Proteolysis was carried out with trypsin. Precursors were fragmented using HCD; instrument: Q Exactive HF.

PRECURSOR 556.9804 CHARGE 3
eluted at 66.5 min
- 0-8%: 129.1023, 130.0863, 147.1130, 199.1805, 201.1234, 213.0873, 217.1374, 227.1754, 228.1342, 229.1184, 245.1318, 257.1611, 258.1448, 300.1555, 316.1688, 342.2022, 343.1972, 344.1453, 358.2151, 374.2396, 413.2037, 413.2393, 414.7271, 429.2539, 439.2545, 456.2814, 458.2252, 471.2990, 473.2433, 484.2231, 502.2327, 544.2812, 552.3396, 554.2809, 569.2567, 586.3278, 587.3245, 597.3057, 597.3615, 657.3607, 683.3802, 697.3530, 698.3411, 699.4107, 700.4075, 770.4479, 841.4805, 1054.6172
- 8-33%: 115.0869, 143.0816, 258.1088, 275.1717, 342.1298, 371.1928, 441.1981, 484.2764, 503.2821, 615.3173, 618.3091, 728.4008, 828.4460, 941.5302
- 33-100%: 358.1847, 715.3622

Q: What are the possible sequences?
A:
  AADLIMILLPDEVQK - 99%

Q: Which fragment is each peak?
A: 115.0869 -> a2, 129.1023 -> y1-H2O, 130.0863 -> y1-NH3, 143.0816 -> b2, 147.1130 -> y1, 199.1805 -> int. LI-CO, 201.1234 -> int. DL-CO, 213.0873 -> int. PD, 217.1374 -> int. IM-CO, 227.1754 -> int. LI, 228.1342 -> int. VQ, 229.1184 -> int. DL, 245.1318 -> int. IM, 257.1611 -> y2-H2O, 258.1088 -> b3, 258.1448 -> y2-NH3, 275.1717 -> y2, 300.1555 -> int. ADL, 342.1298 -> int. PDE, 342.2022 -> int. DLI, 343.1972 -> a4, 344.1453 -> int. DEV, 358.1847 -> y6++, 358.2151 -> int. LIM, 371.1928 -> b4, 374.2396 -> y3, 413.2393 -> int. ADLI, 414.7271 -> y7++, 439.2545 -> int. LLPD, 441.1981 -> int. PDEV, 456.2814 -> a5, 471.2990 -> int. LIMI, 473.2433 -> int. DLIM, 484.2764 -> b5, 503.2821 -> y4, 569.2567 -> int. PDEVQ, 587.3245 -> a6, 597.3057 -> b6-H2O, 615.3173 -> b6, 618.3091 -> y5, 697.3530 -> y6-H2O, 698.3411 -> y6-NH3, 700.4075 -> a7, 715.3622 -> y6, 728.4008 -> b7, 828.4460 -> y7, 841.4805 -> b8, 941.5302 -> y8, 1054.6172 -> y9

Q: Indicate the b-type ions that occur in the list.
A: b2, b3, b4, b5, b6, b7 and b8.

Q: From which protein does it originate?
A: Ketol-acid reductoisomerase (NADP(+)) (ilvC, P29107), residues 73 to 87.